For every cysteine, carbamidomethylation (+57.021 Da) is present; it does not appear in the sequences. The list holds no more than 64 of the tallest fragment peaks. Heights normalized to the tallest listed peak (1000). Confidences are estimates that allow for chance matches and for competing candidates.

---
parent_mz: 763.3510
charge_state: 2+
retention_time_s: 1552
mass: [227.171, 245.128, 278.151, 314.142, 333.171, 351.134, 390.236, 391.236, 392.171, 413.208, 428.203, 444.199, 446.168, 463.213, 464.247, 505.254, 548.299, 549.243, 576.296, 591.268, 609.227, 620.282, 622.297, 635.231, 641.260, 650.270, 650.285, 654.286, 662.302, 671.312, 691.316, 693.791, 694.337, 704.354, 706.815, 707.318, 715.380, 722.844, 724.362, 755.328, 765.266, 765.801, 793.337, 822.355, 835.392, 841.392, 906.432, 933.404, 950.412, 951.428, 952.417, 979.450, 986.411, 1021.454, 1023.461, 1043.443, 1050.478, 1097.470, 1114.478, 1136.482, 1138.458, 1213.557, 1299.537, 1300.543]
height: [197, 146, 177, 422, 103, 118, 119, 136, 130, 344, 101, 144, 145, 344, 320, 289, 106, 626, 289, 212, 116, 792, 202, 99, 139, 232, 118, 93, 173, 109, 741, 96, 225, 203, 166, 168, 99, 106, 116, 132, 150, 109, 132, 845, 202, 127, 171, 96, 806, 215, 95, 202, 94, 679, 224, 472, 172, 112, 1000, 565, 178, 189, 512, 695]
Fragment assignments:
  333.171 y3
  549.243 y5
  620.282 y6
  691.316 y7
  822.355 y8
  950.412 y9
  1021.454 y10
  1136.482 y11
  1299.537 y12
  650.285 y12^2+
  706.815 y13^2+
  227.171 b2
  390.236 b3
  505.254 b4
  576.296 b5
  704.354 b6
  835.392 b7
  906.432 b8
  444.199 y4-H2O
  933.404 y9-NH3
  641.260 y12-H2O^2+
  548.299 a5
  446.168 internal DAQM
  463.213 internal LYDA
  707.318 y13^2+ isotope
  1300.543 y12 isotope
Peptide: ILYDAQMAASEEGK
Est. probability: 0.99
Mods: none; Elemental formula: C65H104N16O24S; Mass error: -16.7 ppm; Observed mass: 1524.687 Da

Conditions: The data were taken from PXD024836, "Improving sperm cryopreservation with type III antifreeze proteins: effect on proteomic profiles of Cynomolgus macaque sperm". Proteolytic enzyme: trypsin. Spectra from timsTOF Pro.